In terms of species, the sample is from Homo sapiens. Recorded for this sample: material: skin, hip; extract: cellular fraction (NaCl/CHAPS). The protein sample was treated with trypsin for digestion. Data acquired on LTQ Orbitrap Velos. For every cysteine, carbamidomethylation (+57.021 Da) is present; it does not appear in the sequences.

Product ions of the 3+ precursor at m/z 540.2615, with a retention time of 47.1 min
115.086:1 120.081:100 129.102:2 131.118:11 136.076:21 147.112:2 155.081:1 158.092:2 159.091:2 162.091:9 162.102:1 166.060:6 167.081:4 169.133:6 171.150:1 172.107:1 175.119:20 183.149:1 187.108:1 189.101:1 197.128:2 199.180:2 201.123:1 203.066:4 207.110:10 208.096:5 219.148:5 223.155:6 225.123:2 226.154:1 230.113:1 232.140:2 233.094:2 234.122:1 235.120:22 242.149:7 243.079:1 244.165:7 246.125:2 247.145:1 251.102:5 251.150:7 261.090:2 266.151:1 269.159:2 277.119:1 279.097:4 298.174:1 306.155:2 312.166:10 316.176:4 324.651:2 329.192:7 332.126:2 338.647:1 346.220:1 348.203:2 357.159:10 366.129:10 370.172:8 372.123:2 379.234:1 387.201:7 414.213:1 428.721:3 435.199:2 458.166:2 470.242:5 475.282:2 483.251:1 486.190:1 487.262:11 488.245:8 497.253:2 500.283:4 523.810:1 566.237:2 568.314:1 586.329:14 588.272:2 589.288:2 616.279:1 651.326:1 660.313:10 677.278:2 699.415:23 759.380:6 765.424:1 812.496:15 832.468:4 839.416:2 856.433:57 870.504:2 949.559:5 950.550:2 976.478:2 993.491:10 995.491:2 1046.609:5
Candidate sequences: {"FSDYIHPVCLPDR": "99%"}
Molecular formula: C73H107N19O21S; Precursor mass error: +1.1 ppm; Bond coverage: 7 of 12; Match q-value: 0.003; Organism: Homo sapiens; Cleavage: one end was not made by the enzyme; Stretches of unproven order: F1-I5, P11-D12
Marked peaks: 175.119 (y(1) +R); 387.201 (y(3) +PD); 500.283 (y(4) +L); 660.313 (y(5) +C); 759.380 (y(6) +V); 856.433 (y(7) +P); 428.721 (y(7)²⁺); 993.491 (y(8) +H); 497.253 (y(8)²⁺); 158.092 (y(1)-NH3); 370.172 (y(3)-NH3); 483.251 (y(4)-NH3); 839.416 (y(7)-NH3); 976.478 (y(8)-NH3); 488.245 (y(8)-H2O²⁺); 332.126 (b(3)-H2O); 207.110 (a(2)); 169.133 (PV-CO internal); 197.128 (PV internal); 203.066 (SD internal); 223.155 (IH-CO internal); 235.120 (HP internal); 251.102 (DY-CO internal); 251.150 (IH internal); 279.097 (DY internal); 348.203 (IHP internal); 357.159 (PVC internal); 366.129 (SDY internal); 414.213 (YIH internal); 470.242 (PVCL internal); 120.081 (imm(F)); 136.076 (imm(Y))